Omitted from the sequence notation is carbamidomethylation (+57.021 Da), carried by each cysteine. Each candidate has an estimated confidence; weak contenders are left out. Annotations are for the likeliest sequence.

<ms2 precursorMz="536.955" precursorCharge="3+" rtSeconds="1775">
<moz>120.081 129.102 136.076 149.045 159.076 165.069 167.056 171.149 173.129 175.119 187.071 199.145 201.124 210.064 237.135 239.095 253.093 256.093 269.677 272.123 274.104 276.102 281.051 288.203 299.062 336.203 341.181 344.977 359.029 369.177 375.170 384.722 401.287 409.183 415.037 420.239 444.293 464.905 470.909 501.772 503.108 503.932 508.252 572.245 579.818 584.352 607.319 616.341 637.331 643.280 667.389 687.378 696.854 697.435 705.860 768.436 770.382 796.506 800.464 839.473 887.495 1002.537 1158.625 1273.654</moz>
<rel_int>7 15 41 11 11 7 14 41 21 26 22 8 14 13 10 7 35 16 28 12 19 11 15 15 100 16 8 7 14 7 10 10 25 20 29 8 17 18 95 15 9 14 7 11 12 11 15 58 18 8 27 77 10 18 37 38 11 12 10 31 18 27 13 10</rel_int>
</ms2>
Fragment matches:
470.909  y12+++
171.149  a2
136.076  imm. Y
768.436  y6
705.860  y12++
839.473  y7
269.677  y4++
1002.537  y8
667.389  y5
175.119  y1
401.287  y3
409.183  internal-VHDG
637.331  y11++
336.203  b3
607.319  b6
501.772  y8++
288.203  y2
503.932  y13+++
1158.625  y10
579.818  y10++
272.123  internal-DGV
770.382  b7
384.722  y6++
696.854  y12-H2O++
1273.654  y11
199.145  b2
420.239  y7++
508.252  b5
Possible identities:
1) VVHDGVYATEHLLR (99%)
Mods: none
Molecular formula: C72H113N21O21
Share of listed intensity explained: 48%
From protein: Response regulator transcription factor (phhR, Q0K5I4)
Taxon: Cupriavidus necator
Precursor neutral mass: 1607.843 Da
Probably mixed in: GESLAGDVAVR, 2+, precursor 537.28. Ions: b2 187.071, b3 274.104, y4 444.293, y6 616.341, y7 687.378, y8 800.464, y9 887.495

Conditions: The sample material stems from Cupriavidus necator H16. The protein sample was treated with trypsin for digestion. Tandem mass spectra were obtained on Q Exactive HF by means of HCD fragmentation.